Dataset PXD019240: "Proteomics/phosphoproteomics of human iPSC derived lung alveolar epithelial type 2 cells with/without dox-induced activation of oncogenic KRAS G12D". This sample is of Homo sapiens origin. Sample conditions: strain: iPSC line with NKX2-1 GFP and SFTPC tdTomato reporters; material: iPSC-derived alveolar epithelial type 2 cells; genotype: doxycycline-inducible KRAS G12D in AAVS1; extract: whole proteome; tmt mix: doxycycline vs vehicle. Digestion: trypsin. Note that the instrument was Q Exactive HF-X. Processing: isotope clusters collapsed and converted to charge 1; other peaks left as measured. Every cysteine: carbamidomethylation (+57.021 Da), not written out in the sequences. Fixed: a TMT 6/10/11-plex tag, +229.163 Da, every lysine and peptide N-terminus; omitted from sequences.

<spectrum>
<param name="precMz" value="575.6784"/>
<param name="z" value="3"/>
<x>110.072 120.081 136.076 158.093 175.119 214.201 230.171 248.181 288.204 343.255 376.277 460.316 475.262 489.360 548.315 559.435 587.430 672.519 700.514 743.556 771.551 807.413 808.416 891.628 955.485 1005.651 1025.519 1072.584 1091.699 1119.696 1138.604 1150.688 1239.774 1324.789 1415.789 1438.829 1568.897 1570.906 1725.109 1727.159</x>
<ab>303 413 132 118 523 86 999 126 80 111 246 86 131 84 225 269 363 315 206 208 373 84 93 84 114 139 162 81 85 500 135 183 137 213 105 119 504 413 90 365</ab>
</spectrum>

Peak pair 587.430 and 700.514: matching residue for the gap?
The peaks are 113.084 apart, matching leucine or isoleucine (L/I) with residue mass 113.084.

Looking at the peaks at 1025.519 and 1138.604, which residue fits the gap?
The gap equals 113.085 and corresponds to leucine or isoleucine (L/I), which has a residue mass of 113.084.

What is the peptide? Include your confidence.
KLAFSNFGNLR
How sure: high

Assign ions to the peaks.
120.081 imm. F | 158.093 y1-NH3 | 175.119 y1 | 230.171 whole tag | 288.204 y2 | 559.435 a1 | 587.430 b1 | 672.519 a2 | 700.514 b2 | 743.556 a3 | 771.551 b3 | 807.413 y7 | 1005.651 b5 | 1025.519 y9 | 1091.699 a6 | 1119.696 b6 | 1138.604 y10

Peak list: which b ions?
b1, b2, b3, b5 and b6.